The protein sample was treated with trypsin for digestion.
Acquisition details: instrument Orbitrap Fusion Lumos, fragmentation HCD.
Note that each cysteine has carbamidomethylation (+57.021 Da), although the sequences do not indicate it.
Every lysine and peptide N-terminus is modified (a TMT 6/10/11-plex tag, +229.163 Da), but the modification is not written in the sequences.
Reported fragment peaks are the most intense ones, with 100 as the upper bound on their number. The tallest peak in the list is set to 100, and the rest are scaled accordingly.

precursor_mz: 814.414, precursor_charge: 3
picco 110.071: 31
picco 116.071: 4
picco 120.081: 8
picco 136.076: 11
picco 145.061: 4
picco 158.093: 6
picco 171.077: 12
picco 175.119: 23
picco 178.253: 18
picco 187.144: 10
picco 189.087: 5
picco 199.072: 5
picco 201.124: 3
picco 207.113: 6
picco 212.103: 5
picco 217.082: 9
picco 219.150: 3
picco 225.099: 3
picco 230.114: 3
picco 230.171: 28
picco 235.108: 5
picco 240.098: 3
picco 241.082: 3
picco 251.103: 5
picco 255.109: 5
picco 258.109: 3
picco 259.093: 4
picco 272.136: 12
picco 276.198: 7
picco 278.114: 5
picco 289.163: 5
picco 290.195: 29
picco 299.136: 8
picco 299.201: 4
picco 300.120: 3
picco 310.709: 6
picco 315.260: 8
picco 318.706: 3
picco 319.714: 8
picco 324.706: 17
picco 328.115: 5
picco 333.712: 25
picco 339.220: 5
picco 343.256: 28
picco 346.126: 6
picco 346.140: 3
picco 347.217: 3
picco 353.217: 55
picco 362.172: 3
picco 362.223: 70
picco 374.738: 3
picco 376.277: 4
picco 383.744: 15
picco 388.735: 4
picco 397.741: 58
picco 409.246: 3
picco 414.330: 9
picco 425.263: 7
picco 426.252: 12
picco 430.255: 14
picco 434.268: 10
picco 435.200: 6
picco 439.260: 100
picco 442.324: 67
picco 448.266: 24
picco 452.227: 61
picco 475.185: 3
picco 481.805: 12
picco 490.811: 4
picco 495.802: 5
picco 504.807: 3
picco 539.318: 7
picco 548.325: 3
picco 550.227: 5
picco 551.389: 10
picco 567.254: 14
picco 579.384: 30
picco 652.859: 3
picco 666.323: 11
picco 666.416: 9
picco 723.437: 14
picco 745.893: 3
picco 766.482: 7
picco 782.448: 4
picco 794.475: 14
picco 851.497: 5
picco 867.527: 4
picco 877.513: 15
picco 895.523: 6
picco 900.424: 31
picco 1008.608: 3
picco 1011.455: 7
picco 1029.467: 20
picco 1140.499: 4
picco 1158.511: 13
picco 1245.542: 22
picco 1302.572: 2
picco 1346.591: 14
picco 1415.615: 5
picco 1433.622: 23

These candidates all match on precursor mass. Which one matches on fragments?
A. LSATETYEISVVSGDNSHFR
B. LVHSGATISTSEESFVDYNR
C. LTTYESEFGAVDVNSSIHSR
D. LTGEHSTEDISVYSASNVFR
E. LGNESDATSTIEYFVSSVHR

Answer: B
b and y ions with a match: 2 for A, 26 for B, 2 for C, 2 for D and 2 for E.

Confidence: 99%
Labelled peaks:
110.071: immonium H
120.081: immonium F
136.076: immonium Y
145.061: int SG
158.093: y1-NH3
171.077: int ST-H2O
175.119: y1
189.087: int ST
199.072: int SE-H2O
201.124: int IS
207.113: int SF-CO
212.103: int GAT-H2O
217.082: int SE
225.099: int HS
230.114: int GAT
230.171: intact tag
235.108: int SF
241.082: int EE-H2O
259.093: int EE
272.136: y2-NH3
278.114: int YN
289.163: y2
290.195: b3++
315.260: a1
324.706: b4-H2O++
328.115: int SEE-H2O
333.712: b4++
343.256: b1
346.126: int SEE
353.217: b5-H2O++
362.172: int FVD
362.223: b5++
388.735: b6-H2O++
397.741: b6++
414.330: a2
435.200: y3-NH3
439.260: b7-H2O++
442.324: b2
448.266: b7++
452.227: y3
495.802: b8-H2O++
504.807: b8++
539.318: b9-H2O++
548.325: b9++
550.227: y4-NH3
551.389: a3
567.254: y4
579.384: b3
666.323: y5
666.416: b4
723.437: b5
766.482: a6
794.475: b6
867.527: a7
877.513: b7-H2O
895.523: b7
900.424: y7
1008.608: b8
1011.455: y8-H2O
1029.467: y8
1140.499: y9-H2O
1158.511: y9
1245.542: y10
1346.591: y11
1415.615: y12-H2O
1433.622: y12